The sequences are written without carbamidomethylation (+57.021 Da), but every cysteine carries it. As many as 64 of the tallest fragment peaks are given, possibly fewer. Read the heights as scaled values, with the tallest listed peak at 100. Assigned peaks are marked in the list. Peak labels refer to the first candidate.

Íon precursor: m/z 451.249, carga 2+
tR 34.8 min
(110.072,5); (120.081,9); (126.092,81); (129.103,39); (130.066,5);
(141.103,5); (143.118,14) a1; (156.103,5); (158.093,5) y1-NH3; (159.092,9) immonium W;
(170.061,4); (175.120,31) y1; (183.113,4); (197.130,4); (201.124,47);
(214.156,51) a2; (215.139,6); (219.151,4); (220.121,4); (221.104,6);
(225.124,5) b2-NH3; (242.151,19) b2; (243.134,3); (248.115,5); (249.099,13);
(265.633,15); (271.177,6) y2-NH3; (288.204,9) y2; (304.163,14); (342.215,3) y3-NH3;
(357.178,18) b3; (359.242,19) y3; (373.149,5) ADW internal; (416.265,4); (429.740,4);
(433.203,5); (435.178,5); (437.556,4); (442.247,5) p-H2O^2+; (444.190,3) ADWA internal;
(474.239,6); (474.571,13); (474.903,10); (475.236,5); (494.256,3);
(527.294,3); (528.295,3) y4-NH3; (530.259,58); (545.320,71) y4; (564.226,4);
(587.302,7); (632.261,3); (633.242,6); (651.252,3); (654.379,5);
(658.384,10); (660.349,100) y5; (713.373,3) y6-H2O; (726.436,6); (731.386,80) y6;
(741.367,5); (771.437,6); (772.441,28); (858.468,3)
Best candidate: (ac)-KADWALR
Confidence: 99%
Modified residues: acetylation on the N-terminus
Monoisotopic mass: 900.4818 Da
Intensity explained: 49%
Bonds covered: 6 of 6
Precursor neutral mass: 900.483 Da
Order taken from the database: none

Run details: The sample is from Homo sapiens. Proteins were subjected to digestion with trypsin. Fragmentation was done with HCD.